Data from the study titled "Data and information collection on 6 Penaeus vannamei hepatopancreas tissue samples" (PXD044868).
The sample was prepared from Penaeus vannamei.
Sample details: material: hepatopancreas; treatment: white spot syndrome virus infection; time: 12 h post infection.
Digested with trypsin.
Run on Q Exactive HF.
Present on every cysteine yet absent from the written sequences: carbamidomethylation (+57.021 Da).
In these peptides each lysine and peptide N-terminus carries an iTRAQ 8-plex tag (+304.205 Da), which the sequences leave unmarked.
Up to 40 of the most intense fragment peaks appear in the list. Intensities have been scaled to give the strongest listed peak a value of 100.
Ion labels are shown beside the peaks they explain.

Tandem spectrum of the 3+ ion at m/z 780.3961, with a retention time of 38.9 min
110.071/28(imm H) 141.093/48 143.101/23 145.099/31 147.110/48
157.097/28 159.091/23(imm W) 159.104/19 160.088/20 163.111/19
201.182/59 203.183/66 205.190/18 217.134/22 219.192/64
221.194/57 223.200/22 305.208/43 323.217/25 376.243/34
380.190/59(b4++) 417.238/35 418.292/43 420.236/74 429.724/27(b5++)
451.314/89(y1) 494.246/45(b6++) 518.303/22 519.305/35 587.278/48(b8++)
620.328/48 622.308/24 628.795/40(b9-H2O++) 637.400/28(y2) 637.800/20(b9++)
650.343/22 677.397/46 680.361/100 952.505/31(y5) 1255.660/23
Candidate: MGHEVEADTLGEEWK (confidence 0.99)
PTMs: only the fixed ones; Chemical formula: C88[13C]14H159N25[15N]2O33S; Calculated monoisotopic mass: 2338.1725 Da; Precursor mass error: -2.6 ppm; Source protein: Small ribosomal subunit protein eS6 (C7M84_003947, A0A3R7N4Z8); Taxon: Penaeus vannamei